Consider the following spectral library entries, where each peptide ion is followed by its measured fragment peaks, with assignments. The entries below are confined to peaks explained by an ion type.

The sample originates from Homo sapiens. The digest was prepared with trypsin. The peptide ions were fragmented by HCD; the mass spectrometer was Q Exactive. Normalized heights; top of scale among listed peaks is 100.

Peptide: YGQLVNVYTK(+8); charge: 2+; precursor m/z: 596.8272
productMz:101.072; I:43; label:Imm-Q
productMz:136.076; I:100; label:Imm-Y
productMz:137.116; I:8; label:y1-H2O
productMz:155.127; I:13; label:y1
productMz:193.097; I:11; label:a2
productMz:221.092; I:17; label:b2
productMz:256.174; I:15; label:y2
productMz:299.172; I:6; label:internal-GQL
productMz:313.186; I:5; label:internal-VNV
productMz:349.151; I:31; label:b3
productMz:419.240; I:24; label:y3
productMz:477.779; I:9; label:y8-H2O++
productMz:518.302; I:7; label:y4
productMz:615.319; I:5; label:y5-NH3
productMz:632.354; I:19; label:y5
productMz:731.418; I:28; label:y6
productMz:844.510; I:23; label:y7
productMz:1012.561; I:5; label:y9-NH3
productMz:1029.574; I:16; label:y9
How sure: 99%